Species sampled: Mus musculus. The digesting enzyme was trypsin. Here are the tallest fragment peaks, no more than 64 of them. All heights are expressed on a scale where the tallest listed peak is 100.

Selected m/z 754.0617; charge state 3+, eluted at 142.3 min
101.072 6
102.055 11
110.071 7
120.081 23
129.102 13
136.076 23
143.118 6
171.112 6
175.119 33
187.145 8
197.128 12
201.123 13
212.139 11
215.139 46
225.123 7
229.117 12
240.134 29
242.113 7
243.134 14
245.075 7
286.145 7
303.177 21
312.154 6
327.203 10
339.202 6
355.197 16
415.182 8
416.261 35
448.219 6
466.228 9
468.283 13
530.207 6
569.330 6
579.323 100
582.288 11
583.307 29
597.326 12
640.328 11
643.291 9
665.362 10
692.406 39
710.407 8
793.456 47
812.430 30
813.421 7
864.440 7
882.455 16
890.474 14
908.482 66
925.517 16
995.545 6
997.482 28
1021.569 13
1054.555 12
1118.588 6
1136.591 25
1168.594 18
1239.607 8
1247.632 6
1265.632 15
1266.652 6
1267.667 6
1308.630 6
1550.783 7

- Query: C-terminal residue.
  Arginine (R)

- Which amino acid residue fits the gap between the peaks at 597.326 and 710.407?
  The observed gap, 113.081, agrees with the residue mass of leucine or isoleucine (L/I), 113.084.

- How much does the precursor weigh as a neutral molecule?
  Neutral mass: 2259.163 Da; formula: (m/z − 1.00728) × 3.

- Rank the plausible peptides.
  ELPSGLLDGLEDLDTLYLQR
Chance of being right: 99%

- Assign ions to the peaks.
  y4 (579.323) | y7 (908.482) | y6 (793.456) | a2 (215.139) | y5 (692.406) | y3 (416.261) | y1 (175.119) | internal-PSGLLD (583.307) | y9 (1136.591) | Y immonium (136.076) | y2 (303.177) | internal-LPSG (355.197) | b9 (882.455) | y10 (1265.632) | y7-H2O (890.474) | b2 (243.134) | internal-PSGLL (468.283) | internal-LD-CO (201.123) | y8 (1021.569) | internal-LD (229.117) | b6 (597.326) | a1 (102.055) | b5-H2O (466.228) | b7 (710.407) | b12 (1239.607) | internal-DGLE (415.182) | b9-H2O (864.440) | b2-H2O (225.123) | internal-ED (245.075) | internal-PSG (242.113) | internal-GL (171.112) | b10 (995.545) | y9-H2O (1118.588) | y10-H2O (1247.632) | Q immonium (101.072) | internal-GL-CO (143.118) | a6 (569.330)

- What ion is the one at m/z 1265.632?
  m/z 1265.632 is due to y10, that is, the last 10 residues (EDLDTLYLQR), charge 1+.

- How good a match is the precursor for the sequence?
  With a calculated m/z of 754.0618, the error comes to -0.1 ppm.

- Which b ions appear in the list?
  b2, b6, b7, b9, b10 and b12.

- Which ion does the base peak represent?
  The identity of the m/z 579.323 peak is y4: the last 4 residues (YLQR), charge 1+.